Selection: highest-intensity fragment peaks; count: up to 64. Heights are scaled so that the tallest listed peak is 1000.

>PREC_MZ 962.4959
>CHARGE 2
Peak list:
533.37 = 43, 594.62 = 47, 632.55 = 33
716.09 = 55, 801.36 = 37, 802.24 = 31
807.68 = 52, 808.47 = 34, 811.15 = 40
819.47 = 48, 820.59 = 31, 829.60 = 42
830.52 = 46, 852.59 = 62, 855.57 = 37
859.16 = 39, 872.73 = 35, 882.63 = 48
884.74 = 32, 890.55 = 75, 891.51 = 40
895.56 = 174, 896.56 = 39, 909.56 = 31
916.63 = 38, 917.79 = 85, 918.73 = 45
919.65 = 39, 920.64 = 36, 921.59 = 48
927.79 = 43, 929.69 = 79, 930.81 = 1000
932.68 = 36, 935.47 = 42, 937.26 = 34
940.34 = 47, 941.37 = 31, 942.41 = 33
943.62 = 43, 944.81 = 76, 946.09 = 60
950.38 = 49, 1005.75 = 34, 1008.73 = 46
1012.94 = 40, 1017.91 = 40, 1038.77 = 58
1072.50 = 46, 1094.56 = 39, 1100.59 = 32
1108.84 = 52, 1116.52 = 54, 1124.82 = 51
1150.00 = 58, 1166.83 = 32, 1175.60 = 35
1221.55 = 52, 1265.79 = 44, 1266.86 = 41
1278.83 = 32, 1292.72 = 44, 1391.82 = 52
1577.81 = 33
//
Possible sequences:
1. ARQM[+15.9949]VELDIGYVGEVTK	0.90
Modified residues: oxidation on M4
Share of listed intensity explained: 12%
Backbone bonds with an ion: 4 of 16
Source protein: acetylglutamate kinase (CHLRE_01g015000v5, A8HPI1)
Fragment assignments: 533.37 = y(5) | 632.55 = y(6) | 852.59 = y(8) | 1072.50 = b(9) | 1292.72 = b(11) | 1391.82 = b(12) | 1577.81 = b(14) | 1175.60 = y(11)-H2O | 917.79 = y(16)-H2O++ | 942.41 = b(8)-NH3

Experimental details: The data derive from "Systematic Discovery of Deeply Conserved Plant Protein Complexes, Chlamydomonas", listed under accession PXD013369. Sample source (organism): Chlamydomonas reinhardtii. Sample details: run type: fraction series; strain: UTEX 2337 (cell wall-less); material: whole cells; extract: nuclear extract (CelLytic PN kit); method: size exclusion fractionation (BioSep-SEC-s4000), Orbitrap Fusion; fraction: 27. The enzyme used for digestion was trypsin. Low-resolution MS/MS; allow 0.5 m/z on fragment masses.